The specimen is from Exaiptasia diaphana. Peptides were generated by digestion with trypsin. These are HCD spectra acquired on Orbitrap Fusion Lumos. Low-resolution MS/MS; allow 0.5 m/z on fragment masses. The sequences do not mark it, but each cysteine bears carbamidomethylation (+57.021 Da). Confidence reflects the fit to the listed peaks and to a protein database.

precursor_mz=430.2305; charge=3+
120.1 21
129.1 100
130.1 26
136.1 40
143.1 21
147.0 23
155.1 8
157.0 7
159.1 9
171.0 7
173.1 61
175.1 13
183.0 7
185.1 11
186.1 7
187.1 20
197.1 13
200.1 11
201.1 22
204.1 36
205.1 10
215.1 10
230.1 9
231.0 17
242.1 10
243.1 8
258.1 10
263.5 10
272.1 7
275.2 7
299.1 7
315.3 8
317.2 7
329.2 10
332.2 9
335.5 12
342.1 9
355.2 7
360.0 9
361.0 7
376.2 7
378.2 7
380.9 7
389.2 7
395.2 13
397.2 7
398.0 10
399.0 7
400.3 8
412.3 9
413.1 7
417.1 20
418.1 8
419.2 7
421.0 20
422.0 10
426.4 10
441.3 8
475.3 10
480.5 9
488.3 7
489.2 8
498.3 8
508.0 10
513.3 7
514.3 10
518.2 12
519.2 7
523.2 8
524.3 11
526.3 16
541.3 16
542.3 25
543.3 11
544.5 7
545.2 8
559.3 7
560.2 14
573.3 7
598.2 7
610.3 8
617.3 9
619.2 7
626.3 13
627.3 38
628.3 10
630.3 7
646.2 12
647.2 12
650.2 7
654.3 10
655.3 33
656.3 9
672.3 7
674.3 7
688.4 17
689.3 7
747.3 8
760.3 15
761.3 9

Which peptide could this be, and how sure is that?
1) SIGAAELEGEKGK (confidence 99%)

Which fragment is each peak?
147.0 [y1]; 204.1 [y2]; 332.2 [y3]; 518.2 [y5]; 647.2 [y6]; 760.3 [y7]; 201.1 [b2]; 258.1 [b3]; 329.2 [b4]; 400.3 [b5]; 129.1 [y1-H2O]; 183.0 [b2-H2O]; 173.1 [a2]; 230.1 [a3]; 761.3 [y7 M+1]

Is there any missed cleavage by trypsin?
Yes, 1; the enzyme did not cut after K11.

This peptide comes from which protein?
Uncharacterized protein (A0A913XQA7), residues 344 to 356.